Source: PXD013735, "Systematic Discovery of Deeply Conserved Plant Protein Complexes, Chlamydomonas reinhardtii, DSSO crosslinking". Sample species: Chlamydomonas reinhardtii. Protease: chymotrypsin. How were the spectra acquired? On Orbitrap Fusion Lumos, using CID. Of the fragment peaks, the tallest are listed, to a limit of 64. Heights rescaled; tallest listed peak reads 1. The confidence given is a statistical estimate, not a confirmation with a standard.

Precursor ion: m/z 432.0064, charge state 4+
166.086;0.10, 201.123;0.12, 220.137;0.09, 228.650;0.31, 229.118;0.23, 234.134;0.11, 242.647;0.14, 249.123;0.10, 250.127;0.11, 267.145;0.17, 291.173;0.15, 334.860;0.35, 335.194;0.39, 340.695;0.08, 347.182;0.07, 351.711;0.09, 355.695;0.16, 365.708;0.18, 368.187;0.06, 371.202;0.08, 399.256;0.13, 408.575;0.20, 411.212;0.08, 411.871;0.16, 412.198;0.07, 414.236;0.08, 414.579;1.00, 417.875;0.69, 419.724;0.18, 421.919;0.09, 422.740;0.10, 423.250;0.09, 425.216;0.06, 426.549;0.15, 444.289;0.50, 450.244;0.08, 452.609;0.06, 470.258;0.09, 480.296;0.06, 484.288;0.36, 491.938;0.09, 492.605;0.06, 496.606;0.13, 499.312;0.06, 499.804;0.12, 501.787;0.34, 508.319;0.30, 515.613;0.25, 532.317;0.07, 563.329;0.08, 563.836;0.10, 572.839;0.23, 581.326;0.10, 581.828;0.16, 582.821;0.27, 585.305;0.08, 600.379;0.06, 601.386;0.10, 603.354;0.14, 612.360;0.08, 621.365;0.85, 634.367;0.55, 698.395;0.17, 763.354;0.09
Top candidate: GKGQLPEQPVVVKAKF
Estimated probability: 0.90
Lower-ranked matches: none in contention
Chemical formula: C80H133N21O21
Protein match: Large ribosomal subunit protein uL15/eL18 domain-containing protein (CHLRE_02g115200v5, A8I2T0)
Protein's organism: Chlamydomonas reinhardtii
Ion assignments: 166.086 = y1 | 444.289 = y8²⁺ | 508.319 = y9²⁺ | 572.839 = y10²⁺ | 621.365 = y11²⁺ | 414.579 = y11³⁺ | 371.202 = b4 | 484.288 = b5 | 242.647 = b5²⁺ | 291.173 = b6²⁺ | 355.695 = b7²⁺ | 419.724 = b8²⁺ | 499.804 = y9-NH3²⁺ | 563.836 = y10-H2O²⁺ | 612.360 = y11-H2O²⁺ | 234.134 = b5-NH3²⁺ | 563.329 = b6-H2O | 347.182 = b7-NH3²⁺ | 411.212 = b8-NH3²⁺